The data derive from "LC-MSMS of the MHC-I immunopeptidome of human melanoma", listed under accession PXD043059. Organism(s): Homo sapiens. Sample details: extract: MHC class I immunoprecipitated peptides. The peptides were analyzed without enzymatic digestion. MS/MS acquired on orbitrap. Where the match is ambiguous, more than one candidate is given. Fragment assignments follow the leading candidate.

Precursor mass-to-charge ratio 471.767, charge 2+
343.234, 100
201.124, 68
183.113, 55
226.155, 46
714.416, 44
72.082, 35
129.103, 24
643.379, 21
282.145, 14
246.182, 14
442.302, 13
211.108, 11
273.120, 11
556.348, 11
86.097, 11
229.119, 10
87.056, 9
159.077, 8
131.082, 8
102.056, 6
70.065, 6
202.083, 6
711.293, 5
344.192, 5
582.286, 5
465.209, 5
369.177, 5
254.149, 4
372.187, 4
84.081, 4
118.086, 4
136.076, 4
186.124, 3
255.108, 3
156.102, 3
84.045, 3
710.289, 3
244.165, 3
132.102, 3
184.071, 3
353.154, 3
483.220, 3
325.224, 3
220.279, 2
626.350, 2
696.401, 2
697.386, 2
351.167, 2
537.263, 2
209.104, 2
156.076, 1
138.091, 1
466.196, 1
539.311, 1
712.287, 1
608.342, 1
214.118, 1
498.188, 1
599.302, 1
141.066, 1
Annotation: [(70.065, "P immonium"), (72.082, "V immonium"), (84.045, "E-H2O immonium"), (84.081, "K-NH3 immonium"), (87.056, "N immonium"), (102.056, "a1"), (118.086, "y1"), (131.082, "int. AS-CO"), (141.066, "int. AS-H2O"), (159.077, "int. AS"), (184.071, "int. SN-H2O"), (186.124, "int. NV-CO"), (201.124, "a2"), (202.083, "int. SN"), (211.108, "b2-H2O"), (214.118, "int. NV"), (226.155, "int. PK"), (229.119, "b2"), (246.182, "y2"), (255.108, "int. ASN-H2O"), (273.120, "int. ASN"), (282.145, "b3-H2O"), (325.224, "y3-H2O"), (343.234, "y3"), (369.177, "b4-H2O"), (372.187, "int. VASN"), (442.302, "y4"), (483.220, "b5-H2O"), (556.348, "y5"), (582.286, "b6-H2O"), (626.350, "y6-NH3"), (643.379, "y6"), (696.401, "y7-H2O"), (697.386, "y7-NH3"), (714.416, "y7")]
Candidates, best first: {"EVASNVPKV": "confident, 99%"}
Mods: none
Formula: C41H71N11O14
Matched intensity: 77%
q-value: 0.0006
Taxon: Homo sapiens
Measured neutral mass: 941.519 Da
Order not shown by the fragments: E1-V2